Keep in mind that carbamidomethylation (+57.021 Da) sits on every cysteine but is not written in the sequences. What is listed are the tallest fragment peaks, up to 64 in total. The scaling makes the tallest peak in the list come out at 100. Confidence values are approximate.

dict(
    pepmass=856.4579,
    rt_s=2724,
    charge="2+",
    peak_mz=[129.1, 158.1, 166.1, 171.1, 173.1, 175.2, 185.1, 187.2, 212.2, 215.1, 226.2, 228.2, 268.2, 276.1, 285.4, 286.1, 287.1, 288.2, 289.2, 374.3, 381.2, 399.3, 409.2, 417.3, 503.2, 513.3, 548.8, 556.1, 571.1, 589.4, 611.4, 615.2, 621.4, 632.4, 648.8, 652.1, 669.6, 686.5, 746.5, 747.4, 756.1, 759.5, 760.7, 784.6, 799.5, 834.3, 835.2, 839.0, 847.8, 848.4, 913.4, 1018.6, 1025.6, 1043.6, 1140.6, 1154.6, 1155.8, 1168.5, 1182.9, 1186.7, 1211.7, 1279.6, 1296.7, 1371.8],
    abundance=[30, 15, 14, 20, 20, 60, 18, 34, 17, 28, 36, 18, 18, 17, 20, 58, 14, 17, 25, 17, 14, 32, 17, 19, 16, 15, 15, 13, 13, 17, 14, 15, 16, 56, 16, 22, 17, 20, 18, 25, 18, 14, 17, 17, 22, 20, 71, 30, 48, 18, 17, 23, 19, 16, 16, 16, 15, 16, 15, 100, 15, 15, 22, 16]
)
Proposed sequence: TANLLRDELGAGPQTR
Probability: 99%
Modified residues: none; Elemental formula: C71H122N24O25; Precursor mass error: -0.0 ppm; Bond coverage: 10 of 15; Neutral mass: 1710.901 Da; Order not shown by the fragments: T1-A2, N3-L5, G10-A11, P13-Q14
Fragment annotation:
m/z 158.1: y1-NH3
m/z 173.1: b2
m/z 175.2: y1
m/z 276.1: y2
m/z 513.3: b5
m/z 611.4: y6-H2O
m/z 669.6: b6
m/z 686.5: y7
m/z 784.6: b7
m/z 799.5: y8
m/z 847.8: precursor-H2O++
m/z 913.4: b8
m/z 1025.6: y10-H2O
m/z 1043.6: y10
m/z 1154.6: b11
m/z 1211.7: b12

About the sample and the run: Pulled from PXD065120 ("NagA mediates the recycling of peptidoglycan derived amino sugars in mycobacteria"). Biological source: Mycolicibacterium smegmatis. Sample conditions: material: whole cells; medium: Middlebrook 7H9; time: mid-exponential phase (OD600 0.8); genotype: wild type. Protease used: trypsin. The instrument in this experiment was Orbitrap Fusion. Low-resolution MS/MS; allow 0.5 m/z on fragment masses.